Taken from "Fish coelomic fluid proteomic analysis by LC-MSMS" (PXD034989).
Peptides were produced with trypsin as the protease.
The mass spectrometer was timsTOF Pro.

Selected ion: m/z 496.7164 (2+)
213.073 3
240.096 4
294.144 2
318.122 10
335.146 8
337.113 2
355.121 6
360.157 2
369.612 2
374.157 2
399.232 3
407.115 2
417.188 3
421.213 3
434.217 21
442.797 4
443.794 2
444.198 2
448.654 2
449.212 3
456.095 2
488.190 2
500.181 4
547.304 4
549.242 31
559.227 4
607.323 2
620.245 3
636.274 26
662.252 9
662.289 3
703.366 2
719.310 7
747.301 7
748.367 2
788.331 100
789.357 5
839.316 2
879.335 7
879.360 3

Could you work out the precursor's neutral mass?
Take the m/z, subtract 1.00728, multiply what remains by 2, and you get 991.418 Da.

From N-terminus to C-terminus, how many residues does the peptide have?
A total of 8 residues.

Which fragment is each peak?
* 318.122 = y2-17
* 335.146 = y2
* 417.188 = y3-17
* 434.217 = y3
* 444.198 = b4
* 549.242 = y4
* 559.227 = b5
* 636.274 = y5

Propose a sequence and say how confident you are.
1) VC[+57.0215]PSDVC[+57.0215]R (fairly high, 95%)